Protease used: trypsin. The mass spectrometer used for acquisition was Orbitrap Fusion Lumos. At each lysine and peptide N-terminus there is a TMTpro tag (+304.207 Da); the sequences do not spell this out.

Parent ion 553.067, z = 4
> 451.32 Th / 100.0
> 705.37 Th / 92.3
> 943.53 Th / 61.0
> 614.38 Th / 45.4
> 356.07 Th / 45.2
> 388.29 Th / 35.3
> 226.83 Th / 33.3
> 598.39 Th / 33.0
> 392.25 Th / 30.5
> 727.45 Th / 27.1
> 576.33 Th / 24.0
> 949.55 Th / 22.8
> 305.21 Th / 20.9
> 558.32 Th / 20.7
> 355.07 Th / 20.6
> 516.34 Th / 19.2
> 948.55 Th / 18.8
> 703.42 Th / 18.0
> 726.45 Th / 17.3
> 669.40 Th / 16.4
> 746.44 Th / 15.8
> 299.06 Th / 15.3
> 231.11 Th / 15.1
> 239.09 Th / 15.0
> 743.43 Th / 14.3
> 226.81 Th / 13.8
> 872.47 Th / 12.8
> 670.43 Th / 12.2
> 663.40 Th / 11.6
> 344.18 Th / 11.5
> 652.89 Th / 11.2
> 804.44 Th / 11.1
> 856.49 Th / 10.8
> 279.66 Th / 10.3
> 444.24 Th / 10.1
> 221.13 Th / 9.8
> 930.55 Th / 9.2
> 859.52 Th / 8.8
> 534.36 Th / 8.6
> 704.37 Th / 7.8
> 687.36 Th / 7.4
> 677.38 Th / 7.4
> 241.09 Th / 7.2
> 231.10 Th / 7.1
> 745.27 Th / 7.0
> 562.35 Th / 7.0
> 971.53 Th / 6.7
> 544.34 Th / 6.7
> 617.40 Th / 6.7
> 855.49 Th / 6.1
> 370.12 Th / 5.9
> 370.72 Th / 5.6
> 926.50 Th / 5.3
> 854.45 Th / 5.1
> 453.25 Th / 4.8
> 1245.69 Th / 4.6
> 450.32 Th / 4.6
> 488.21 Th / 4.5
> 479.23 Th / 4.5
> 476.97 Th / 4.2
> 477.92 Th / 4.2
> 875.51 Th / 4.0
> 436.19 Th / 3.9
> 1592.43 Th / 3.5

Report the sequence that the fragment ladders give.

The precursor sits at m/z 553.067 with charge 4+, so the neutral mass is 2208.239 Da.

We read the y series from the C-terminus, starting from water plus a proton (19.018):
y1 451.32: +432.30 = K(+304.21)
y2 614.38: +163.06 = Y
y3 743.43: +129.05 = E
y4 872.47: +129.04 = E
Step from the final y ion to the whole peptide (MH+): 1336.78 = an open gap

In the b series, reading runs from the N-terminus and begins at a proton (1.007):
b1 392.25: +391.24 = S with the terminal +304.21
b3 576.33: +184.08 = a gap that fits P + S (order open)
b4 705.37: +129.04 = E
b5 804.44: +99.07 = V

Given the precursor mass, the b ion at 804.44 and the y ion at 872.47 break bonds that are 533.34 apart: a gap that fits K(+304.21) + T (order open)

These singly charged ions give only part of the sequence: S(184.08 Da)EV(533.34 Da)EEYK.

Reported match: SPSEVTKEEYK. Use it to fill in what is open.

184.08: PS, 184.085 by calculation
533.34: TK(tmtpro), 533.350 by calculation
Peptide mass: 2208.246 Da (calculated).

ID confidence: confident
Fragment matches:
451.32  y1 +K
614.38  y2 +Y
743.43  y3 +E
872.47  y4 +E
652.89  y5++ +K
703.42  y6++ +T
392.25  b1 +S
576.33  b3 +PS
705.37  b4 +E
804.44  b5 +V
669.40  b7++ +TK
854.45  y4-H2O
558.32  b3-H2O
687.36  b4-H2O
677.38  a4
663.40  internal-TKE
305.21  whole tag